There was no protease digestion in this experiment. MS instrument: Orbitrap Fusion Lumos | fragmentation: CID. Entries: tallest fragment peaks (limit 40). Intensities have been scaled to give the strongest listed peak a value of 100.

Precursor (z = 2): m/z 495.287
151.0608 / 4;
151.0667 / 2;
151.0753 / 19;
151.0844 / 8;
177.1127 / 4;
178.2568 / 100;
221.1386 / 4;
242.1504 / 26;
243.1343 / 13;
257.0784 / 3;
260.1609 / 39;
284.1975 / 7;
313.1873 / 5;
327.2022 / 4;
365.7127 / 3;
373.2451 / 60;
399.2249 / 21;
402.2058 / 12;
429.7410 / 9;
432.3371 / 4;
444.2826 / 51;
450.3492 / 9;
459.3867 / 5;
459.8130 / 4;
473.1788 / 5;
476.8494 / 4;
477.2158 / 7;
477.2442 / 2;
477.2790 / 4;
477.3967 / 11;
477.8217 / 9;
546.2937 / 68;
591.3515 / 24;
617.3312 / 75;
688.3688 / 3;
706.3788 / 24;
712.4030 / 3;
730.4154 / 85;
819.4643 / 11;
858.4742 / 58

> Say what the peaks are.
242.1504 (y2-18) | 243.1343 (y2-17) | 260.1609 (y2) | 284.1975 (b3) | 313.1873 (int(AIQ)) | 373.2451 (y3) | 399.2249 (b4) | 444.2826 (y4) | 546.2937 (b5) | 591.3515 (y5) | 617.3312 (b6) | 688.3688 (y6-18) | 706.3788 (y6) | 712.4030 (b7-18) | 730.4154 (b7) | 819.4643 (y7) | 858.4742 (b8)

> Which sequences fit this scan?
GLIDFAIQL (confidence 99%)